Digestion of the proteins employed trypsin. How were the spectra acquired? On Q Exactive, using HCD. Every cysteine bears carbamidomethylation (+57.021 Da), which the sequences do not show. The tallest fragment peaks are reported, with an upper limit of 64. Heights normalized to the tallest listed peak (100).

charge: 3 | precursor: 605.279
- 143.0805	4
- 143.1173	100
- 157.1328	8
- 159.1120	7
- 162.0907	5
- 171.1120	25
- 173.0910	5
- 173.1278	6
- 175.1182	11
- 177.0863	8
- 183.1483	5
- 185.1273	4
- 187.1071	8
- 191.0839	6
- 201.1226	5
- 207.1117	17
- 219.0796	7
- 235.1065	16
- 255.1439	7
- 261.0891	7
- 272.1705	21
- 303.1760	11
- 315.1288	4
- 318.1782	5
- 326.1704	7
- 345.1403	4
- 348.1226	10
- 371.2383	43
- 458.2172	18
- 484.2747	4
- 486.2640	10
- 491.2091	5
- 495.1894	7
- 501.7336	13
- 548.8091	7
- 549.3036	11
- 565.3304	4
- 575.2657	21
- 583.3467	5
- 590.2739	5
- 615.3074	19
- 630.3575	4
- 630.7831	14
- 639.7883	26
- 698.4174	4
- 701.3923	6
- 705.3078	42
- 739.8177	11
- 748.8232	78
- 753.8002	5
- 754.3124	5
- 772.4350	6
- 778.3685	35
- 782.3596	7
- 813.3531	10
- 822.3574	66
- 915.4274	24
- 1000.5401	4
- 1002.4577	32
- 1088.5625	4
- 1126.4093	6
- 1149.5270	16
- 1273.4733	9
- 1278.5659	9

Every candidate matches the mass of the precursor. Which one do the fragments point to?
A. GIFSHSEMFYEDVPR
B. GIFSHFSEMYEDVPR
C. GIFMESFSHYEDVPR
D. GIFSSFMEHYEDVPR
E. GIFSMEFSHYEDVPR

Chosen: E (GIFSMEFSHYEDVPR).

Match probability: 0.90
Also possible: GIFSMEFSHYDEVPR (confidence 0.10)
Annotation for the first candidate: 143.1173 [a(2)]; 171.1120 [b(2)]; 175.1182 [y(1)]; 191.0839 [int SM-CO]; 207.1117 [int FS-CO]; 219.0796 [int SM]; 235.1065 [int FS]; 255.1439 [y(2)-NH3]; 261.0891 [int ME]; 272.1705 [y(2)]; 318.1782 [b(3)]; 348.1226 [int SME]; 371.2383 [y(3)]; 458.2172 [y(7)^2]; 486.2640 [y(4)]; 495.1894 [int FSME]; 501.7336 [y(8)^2]; 575.2657 [y(9)^2]; 615.3074 [y(5)]; 630.7831 [y(10)-H2O^2]; 639.7883 [y(10)^2]; 705.3078 [y(11)^2]; 739.8177 [y(12)-H2O^2]; 748.8232 [y(12)^2]; 778.3685 [y(6)]; 813.3531 [y(13)-H2O^2]; 822.3574 [y(13)^2]; 915.4274 [y(7)]; 1002.4577 [y(8)]; 1149.5270 [y(9)]; 1278.5659 [y(10)]